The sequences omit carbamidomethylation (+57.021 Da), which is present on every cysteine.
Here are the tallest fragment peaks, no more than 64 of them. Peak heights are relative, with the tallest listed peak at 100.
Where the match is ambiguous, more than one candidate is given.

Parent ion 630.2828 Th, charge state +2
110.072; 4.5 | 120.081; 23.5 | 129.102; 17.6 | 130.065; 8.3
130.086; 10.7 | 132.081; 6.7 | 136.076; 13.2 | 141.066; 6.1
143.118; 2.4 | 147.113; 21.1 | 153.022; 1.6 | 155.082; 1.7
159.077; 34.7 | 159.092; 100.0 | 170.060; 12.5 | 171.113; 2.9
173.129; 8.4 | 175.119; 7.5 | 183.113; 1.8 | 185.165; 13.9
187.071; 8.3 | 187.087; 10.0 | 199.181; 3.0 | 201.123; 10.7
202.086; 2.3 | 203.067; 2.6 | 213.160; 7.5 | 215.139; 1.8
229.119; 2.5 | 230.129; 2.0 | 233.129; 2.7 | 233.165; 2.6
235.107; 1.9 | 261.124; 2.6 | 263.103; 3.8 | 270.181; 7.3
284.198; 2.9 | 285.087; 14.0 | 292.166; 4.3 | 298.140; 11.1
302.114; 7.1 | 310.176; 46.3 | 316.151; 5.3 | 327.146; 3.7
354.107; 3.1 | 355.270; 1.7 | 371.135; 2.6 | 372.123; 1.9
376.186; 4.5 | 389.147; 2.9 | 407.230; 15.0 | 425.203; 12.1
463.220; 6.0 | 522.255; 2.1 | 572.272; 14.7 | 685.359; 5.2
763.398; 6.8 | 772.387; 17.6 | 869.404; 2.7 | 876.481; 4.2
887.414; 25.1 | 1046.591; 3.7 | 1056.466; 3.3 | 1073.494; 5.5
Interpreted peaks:
ion	m/z
y1	147.113
y2	310.176
y3	425.203
y4	572.272
y5	685.359
y6	772.387
y7	887.414
y8	1073.494
b2	187.071
y1-H2O	129.102
y1-NH3	130.086
y2-H2O	292.166
y7-H2O	869.404
y8-NH3	1056.466
a2	159.077
internal SL-CO	173.129
internal SL-H2O	183.113
internal SL	201.123
internal DS	203.067
internal FD-CO	235.107
internal FD	263.103
internal DSL-H2O	298.140
internal WD	302.114
internal DSL	316.151
internal WDS-H2O	371.135
internal LFD	376.186
internal WDS	389.147
internal DSLF	463.220
imm. F	120.081
imm. Y	136.076
imm. W	159.092
Assignment: DAWDSLFDYK
How sure: 99%
Modified residues: none | Calculated monoisotopic mass: 1258.5506 Da | Precursor error: +0.3 ppm | Matched intensity: 72% | Observed mass: 1258.551 Da | Stretches of unproven order: D1-A2

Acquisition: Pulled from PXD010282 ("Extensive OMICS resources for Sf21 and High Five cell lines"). Species in the dataset: Spodoptera frugiperda and Trichoplusia ni. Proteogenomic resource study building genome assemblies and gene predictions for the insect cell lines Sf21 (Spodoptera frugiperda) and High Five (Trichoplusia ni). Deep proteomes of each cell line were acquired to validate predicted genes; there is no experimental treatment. Experimental condition: strain: Sf21; material: cells; extract: tryptic peptides, high pH reversed-phase prefractionated; method: MaxQuant Andromeda peak list, HCD FTMS. The proteins had been digested by trypsin. Charge deconvolution was applied to those fragments whose charge was readable.